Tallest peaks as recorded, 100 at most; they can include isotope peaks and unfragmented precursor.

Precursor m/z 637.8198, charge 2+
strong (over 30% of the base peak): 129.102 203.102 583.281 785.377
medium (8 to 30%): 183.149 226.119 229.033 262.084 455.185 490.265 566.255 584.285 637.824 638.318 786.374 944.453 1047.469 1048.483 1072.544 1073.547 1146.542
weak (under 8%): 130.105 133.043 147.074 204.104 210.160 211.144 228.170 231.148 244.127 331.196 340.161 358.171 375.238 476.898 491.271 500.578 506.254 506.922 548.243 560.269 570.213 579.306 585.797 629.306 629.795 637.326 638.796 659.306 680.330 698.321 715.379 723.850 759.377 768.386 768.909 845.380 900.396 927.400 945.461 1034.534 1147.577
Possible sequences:
- KVFDPQNDKPS (99%)
Modifications: none | Share of listed intensity explained: 58% | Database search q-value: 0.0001 | Protein's organism: Homo sapiens | Precursor neutral mass: 1273.625 Da
Matched peaks: y2 at 203.10, y3 at 331.20, y5 at 560.27, y7 at 785.38, y8 at 900.40, y9 at 1047.47, y10 at 1146.54, b2 at 228.17, b3 at 375.24, b4 at 490.27, b6 at 715.38, b8 at 944.45, b9 at 1072.54, b2-H2O at 210.16, b2-NH3 at 211.14, p-NH3++ at 629.31, p++ at 637.82, internal-PQ at 226.12, internal-DK at 244.13, internal-PQN at 340.16, internal-NDK at 358.17, internal-DPQN at 455.19, internal-PQNDK at 583.28, internal-PQNDKP at 680.33, y2 iso1 at 204.10, b4 iso1 at 491.27, internal-PQNDK iso1 at 584.29, y7 iso1 at 786.37, b8 iso1 at 945.46, b9 iso1 at 1073.55

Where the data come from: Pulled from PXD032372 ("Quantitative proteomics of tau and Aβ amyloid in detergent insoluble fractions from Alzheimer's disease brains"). Sample source (organism): Homo sapiens. Experimental condition: material: frontal cortex; clinical group: Alzheimer's disease. Peptides were generated by digestion with Lys-N. Spectra were recorded on Orbitrap Eclipse using HCD fragmentation.